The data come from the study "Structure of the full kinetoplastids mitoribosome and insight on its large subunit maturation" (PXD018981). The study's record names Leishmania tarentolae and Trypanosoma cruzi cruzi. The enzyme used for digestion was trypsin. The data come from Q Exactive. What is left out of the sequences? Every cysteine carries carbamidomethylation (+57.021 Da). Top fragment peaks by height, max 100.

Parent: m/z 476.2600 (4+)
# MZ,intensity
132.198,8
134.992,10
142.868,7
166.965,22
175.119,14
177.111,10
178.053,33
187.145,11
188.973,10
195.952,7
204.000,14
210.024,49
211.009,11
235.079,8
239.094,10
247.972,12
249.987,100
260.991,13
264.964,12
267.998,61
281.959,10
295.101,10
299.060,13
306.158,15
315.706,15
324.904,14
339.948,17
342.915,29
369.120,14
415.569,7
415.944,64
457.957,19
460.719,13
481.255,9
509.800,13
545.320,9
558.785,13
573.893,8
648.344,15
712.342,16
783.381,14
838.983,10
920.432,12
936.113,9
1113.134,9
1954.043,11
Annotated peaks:
| m/z | ion |
|---|---|
| 175.12 | y1 +R |
| 712.34 | y5 |
| 783.38 | y6 +A |
| 920.43 | y7 +H |
| 460.72 | y7++ |
| 558.79 | y9++ +PV |
| 545.32 | b4 |
Sequence: FLRQLQPVHAWYSTR, very likely
Formula: C89H132N26O21
Calculated mass: 1901.0060 Da
Precursor mass error: +2.6 ppm
Intensity explained: 11%
Bond coverage: 6 of 14
Order not shown by the fragments: F1-Q4, L5-Q6, P7-V8, W11-T14